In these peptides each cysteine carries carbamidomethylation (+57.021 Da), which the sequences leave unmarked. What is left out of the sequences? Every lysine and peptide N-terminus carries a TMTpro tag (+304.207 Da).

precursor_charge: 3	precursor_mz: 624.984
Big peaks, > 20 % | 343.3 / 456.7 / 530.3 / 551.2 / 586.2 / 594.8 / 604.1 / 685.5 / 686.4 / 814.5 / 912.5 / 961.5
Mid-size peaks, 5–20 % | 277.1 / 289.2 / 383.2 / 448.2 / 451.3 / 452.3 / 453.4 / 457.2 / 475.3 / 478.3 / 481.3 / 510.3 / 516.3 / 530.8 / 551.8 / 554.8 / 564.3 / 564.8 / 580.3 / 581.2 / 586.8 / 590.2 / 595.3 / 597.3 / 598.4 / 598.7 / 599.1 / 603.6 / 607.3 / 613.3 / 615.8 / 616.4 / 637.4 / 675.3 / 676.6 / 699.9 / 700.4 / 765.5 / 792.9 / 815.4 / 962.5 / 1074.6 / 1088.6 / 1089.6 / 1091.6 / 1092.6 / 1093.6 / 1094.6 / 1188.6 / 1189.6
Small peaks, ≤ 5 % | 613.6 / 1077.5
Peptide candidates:
* FANQM[+15.9949]FEPIWNR [99%]
Mods: oxidation on M5 | Formula: C80[13C]7H126N20[15N]2O22S | Theoretical neutral mass: 1871.9313 Da | Protein match: Glucose-6-phosphate 1-dehydrogenase (zwf, A0A291Q587) | Taxon: Streptomyces formicae
Marked peaks: 289.2 = y_2 | 343.3 = y_5^2+ | 456.7 = b_5^2+ | 475.3 = y_3 | 481.3 = y_7^2+ | 530.3 = b_6^2+ | 554.8 = y_8^2+ | 594.8 = b_7^2+ | 637.4 = b_3 | 685.5 = y_5 | 686.4 = y_5 M+1 | 699.9 = b_9^2+ | 765.5 = b_4 | 792.9 = b_10^2+ | 814.5 = y_6 | 815.4 = y_6 M+1 | 912.5 = b_5 | 961.5 = y_7 | 962.5 = y_7 M+1 | 1188.6 = b_7 | 1189.6 = b_7 M+1

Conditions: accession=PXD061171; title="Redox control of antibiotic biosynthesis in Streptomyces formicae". Species of origin: Streptomyces formicae. The digestion used trypsin. MS instrument: Orbitrap Eclipse | fragmentation: CID. Expect fragment mass errors of up to 0.5 m/z.